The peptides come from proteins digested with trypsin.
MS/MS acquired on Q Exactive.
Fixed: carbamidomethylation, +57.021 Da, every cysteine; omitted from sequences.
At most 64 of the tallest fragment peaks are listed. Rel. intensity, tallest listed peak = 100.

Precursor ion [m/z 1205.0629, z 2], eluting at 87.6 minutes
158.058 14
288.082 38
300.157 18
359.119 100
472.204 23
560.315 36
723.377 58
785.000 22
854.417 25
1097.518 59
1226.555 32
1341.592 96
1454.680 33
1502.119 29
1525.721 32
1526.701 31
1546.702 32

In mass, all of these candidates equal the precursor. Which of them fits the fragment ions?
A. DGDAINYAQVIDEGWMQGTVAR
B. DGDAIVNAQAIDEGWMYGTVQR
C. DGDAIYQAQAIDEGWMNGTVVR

B
The counts of b and y ions that match are 3 for A, 11 for B and 3 for C.

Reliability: 99%
Peak identities: 560.315 [y5], 723.377 [y6 +Y], 854.417 [y7 +M], 1097.518 [y9 +GW], 1226.555 [y10 +E], 1341.592 [y11 +D], 1454.680 [y12 +I], 1525.721 [y13 +A], 288.082 [b3 +DGD], 359.119 [b4 +A], 472.204 [b5 +I], 300.157 [int(DAI)]